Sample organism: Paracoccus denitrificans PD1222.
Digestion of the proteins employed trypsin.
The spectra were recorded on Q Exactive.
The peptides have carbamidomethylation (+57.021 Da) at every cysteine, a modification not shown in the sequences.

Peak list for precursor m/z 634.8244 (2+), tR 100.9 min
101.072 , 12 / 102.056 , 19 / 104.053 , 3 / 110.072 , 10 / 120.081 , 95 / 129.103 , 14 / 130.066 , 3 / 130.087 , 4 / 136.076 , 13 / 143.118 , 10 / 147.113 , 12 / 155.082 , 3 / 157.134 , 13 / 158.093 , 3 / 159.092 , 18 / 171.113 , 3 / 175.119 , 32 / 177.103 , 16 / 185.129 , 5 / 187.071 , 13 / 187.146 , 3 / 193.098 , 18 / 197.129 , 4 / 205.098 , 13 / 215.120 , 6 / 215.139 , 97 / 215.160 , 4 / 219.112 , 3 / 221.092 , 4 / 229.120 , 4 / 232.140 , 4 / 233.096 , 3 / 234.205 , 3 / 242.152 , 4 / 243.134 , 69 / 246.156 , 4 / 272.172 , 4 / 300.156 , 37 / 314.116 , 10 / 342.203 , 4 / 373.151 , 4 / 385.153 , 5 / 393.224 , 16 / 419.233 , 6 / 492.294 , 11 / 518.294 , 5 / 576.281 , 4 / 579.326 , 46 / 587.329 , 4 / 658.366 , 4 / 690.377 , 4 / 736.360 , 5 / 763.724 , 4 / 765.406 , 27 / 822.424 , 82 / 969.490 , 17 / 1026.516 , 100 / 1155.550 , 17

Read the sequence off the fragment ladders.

Since the precursor at m/z 634.8244 has charge 2+, its neutral mass is 1267.634 Da.

y series, read from the C-terminus, starting from water plus a proton (19.018):
y1 175.119: +156.101 = R
y2 246.156: +71.037 = A
y3 393.224: +147.068 = F
y4 492.294: +99.070 = V
y5 579.326: +87.032 = S
y6 765.406: +186.080 = W
y7 822.424: +57.018 = G
y8 969.490: +147.066 = F
y9 1026.516: +57.026 = G
y10 1155.550: +129.034 = E
Subtract the last y ion from the whole peptide (MH+): 113.09 = L/I

The b ions, taken from the N-terminus, build up from a proton (1.007):
b2 243.134: +242.127 = possibly E + L/I, or K + N (order not shown)
b3 300.156: +57.022 = G

With a calculated mass of 1267.635 Da, LEGFGWSVFAR is the matched peptide. The mass differences alone cannot distinguish L from I.

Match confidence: high
Peak identities: 175.119 (y1); 246.156 (y2); 393.224 (y3); 492.294 (y4); 579.326 (y5); 765.406 (y6); 822.424 (y7); 969.490 (y8); 1026.516 (y9); 1155.550 (y10); 243.134 (b2); 300.156 (b3); 158.093 (y1-NH3); 215.139 (a2); 177.103 (internal GF-CO); 187.071 (internal EG); 205.098 (internal GF); 219.112 (internal FA); 102.056 (immonium E); 120.081 (immonium F); 159.092 (immonium W)